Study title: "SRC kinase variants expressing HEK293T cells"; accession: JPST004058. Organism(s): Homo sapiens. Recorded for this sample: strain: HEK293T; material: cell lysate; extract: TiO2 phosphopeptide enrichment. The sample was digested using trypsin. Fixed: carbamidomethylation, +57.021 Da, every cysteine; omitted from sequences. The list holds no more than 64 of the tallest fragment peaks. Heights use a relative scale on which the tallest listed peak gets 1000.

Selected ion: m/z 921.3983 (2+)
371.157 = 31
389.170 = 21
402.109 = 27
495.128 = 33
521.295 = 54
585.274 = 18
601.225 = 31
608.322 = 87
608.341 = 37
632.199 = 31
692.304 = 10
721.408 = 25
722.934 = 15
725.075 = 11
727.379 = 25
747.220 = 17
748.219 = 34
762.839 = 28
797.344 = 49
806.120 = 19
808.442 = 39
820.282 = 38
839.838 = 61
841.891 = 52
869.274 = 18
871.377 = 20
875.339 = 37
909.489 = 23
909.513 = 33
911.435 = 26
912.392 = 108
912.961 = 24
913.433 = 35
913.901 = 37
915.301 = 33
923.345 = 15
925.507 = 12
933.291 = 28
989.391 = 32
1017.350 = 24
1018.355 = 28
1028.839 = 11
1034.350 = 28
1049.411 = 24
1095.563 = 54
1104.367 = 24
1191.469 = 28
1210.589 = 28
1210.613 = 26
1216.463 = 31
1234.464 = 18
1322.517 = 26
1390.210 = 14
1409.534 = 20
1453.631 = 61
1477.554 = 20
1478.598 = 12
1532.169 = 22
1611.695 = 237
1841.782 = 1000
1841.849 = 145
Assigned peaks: 371.157 b4-18, 389.170 b4, 402.109 internal SAY(+79.97), 521.295 y5, 608.322 y6, 632.199 b5, 721.408 y7, 747.220 b6, 762.839 y13^2, 797.344 y14-18^2, 808.442 y8, 909.489 y9, 912.392 p-18^2, 915.301 b7-18, 933.291 b7, 1034.350 b8, 1095.563 y10, 1210.589 y11, 1216.463 b10-18, 1234.464 b10, 1453.631 y12, 1477.554 b13-18, 1611.695 y14, 1841.782 p
Rank 1: TESAY(+79.97)DWTSLSSSSIK - very strong
Mods: phosphorylation on Y5; Molecular formula: C76H117N18O33P; Matched intensity: 66%; Backbone bonds with an ion: 10 of 15; Taxon: Homo sapiens; Observed mass: 1840.782 Da; Residues the ladder does not order: T1-E2, S12-K16